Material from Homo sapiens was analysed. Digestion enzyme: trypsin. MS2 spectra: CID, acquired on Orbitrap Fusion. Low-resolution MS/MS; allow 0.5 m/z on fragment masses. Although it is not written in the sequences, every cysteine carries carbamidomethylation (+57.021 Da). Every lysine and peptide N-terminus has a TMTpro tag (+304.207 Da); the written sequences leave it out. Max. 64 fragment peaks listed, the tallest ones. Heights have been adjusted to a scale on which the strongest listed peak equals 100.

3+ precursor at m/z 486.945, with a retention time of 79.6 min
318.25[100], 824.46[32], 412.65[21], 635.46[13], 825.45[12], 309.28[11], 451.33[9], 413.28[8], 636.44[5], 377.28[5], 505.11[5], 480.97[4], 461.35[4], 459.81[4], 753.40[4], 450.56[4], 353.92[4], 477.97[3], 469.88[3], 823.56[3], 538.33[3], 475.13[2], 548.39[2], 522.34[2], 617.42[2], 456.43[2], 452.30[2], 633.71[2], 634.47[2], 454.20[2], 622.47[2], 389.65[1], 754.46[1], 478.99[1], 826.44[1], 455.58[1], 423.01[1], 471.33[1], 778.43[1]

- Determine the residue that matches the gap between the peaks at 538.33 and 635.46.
  Observed difference: 97.13. Matching residue: proline (P). Residue mass: 97.05.

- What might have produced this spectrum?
  1. TTDMAPSK 99%

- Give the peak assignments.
  318.25 = y3 2+, 353.92 = y4 2+, 377.28 = b4 2+, 412.65 = b5 2+, 451.33 = y1, 452.30 = y1 13C, 461.35 = b6 2+, 480.97 = prec-H2O 3+, 538.33 = y2, 635.46 = y3, 636.44 = y3 13C, 753.40 = b4, 754.46 = b4 13C, 824.46 = b5, 825.45 = b5 13C

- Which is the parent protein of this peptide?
  Microtubule-associated protein 4 (MAP4, P27816), residues 247 to 254.